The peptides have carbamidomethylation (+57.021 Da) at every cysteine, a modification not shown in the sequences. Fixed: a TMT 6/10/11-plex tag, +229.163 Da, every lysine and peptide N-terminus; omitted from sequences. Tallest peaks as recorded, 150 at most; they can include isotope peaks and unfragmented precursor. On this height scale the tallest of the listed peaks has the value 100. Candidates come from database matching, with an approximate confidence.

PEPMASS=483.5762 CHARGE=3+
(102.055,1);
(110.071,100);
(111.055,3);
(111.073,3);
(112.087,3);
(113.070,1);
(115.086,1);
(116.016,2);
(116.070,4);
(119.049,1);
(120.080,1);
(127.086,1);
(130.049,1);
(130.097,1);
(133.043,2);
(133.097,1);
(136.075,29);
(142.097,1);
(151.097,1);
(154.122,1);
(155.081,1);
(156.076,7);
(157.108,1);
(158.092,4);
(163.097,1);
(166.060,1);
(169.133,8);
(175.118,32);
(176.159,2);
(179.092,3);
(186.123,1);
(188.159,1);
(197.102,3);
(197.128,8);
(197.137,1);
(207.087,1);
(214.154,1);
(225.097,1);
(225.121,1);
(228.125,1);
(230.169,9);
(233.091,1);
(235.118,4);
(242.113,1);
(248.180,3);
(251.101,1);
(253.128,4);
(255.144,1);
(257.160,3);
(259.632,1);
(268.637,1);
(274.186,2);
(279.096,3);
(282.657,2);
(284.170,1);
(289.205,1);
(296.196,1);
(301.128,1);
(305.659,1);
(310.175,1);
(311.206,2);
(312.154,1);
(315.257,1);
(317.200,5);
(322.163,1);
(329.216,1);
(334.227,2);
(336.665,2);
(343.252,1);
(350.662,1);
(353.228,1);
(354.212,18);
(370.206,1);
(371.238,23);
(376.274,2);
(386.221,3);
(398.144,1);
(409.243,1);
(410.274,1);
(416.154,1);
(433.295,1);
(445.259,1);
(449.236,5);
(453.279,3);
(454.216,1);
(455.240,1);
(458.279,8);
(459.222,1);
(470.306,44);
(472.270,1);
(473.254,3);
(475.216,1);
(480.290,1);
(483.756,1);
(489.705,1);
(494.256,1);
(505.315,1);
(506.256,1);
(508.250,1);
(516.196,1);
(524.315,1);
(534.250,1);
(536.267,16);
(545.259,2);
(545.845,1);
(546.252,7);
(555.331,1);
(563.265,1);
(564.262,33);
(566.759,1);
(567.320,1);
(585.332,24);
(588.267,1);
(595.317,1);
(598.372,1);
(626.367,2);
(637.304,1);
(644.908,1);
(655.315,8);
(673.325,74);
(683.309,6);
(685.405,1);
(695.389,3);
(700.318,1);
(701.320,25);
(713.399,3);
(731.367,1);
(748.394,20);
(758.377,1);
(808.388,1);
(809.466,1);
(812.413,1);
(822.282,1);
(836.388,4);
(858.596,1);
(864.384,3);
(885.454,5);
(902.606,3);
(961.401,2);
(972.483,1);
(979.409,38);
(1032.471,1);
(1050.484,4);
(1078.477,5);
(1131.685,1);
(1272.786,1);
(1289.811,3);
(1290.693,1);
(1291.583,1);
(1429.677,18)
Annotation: y1 +R 175.118 | y2 +V 274.186 | y3 +P 371.238 | y3++ 186.123 | y4 +V 470.306 | y5 +D 585.332 | y6 +Y 748.394 | y7 +H 885.454 | y8 +S 972.483 | y9++ +C 566.759 | b1 +S 317.200 | b3 +CS 564.262 | b4 +H 701.320 | b5 +Y 864.384 | b6 +D 979.409 | b7 +V 1078.477 | b8++ +P 588.267 | y1-H2O 157.108 | y1-NH3 158.092 | y2-NH3 257.160 | y3-H2O 353.228 | y3-NH3 354.212 | y4-NH3 453.279 | y5-H2O 567.320 | y6-NH3 731.367 | b2-H2O 459.222 | b3-H2O 546.252 | b4-H2O 683.309 | b6-H2O 961.401 | a1 289.205 | a2 449.236 | a3 536.267 | a4 673.325 | a5 836.388 | a7 1050.484 | int VP-CO 169.133 | int SH-CO 197.102 | int VP 197.128 | int SH-H2O 207.087 | int SH 225.097 | int YD-CO 251.101 | int YD 279.096 | int VPV 296.196 | int HY 301.128 | int DVP 312.154 | int HYD 416.154 | int YDVP 475.216 | immonium H 110.071 | immonium R-NH3 112.087 | immonium C(cam) 133.043 | immonium Y 136.075 | whole tag 230.169 | immonium H 13C 111.073
Proposed sequence: SCSHYDVPVR 99%
Modified residues: only the fixed ones
Elemental formula: C59[13C]4H98N17[15N]O19S
Monoisotopic mass: 1447.7081 Da
Error: -0.9 ppm
Cleavages seen: 9 of 9
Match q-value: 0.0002
Protein match: Fe2OG dioxygenase domain-containing protein (NEMVEDRAFT_v1g234891, A7S477)
Residues: 55-64
Observed mass: 1447.707 Da
Stretches of unproven order: none

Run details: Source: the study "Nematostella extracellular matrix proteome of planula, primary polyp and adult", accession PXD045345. Species: Nematostella vectensis. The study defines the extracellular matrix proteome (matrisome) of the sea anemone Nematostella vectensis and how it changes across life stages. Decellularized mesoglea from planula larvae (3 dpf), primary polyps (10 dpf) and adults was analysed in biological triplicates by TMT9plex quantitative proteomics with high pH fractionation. Sample details: material: decellularized mesoglea (extracellular matrix). The protein sample was treated with trypsin for digestion. Instrument for these spectra: Q Exactive.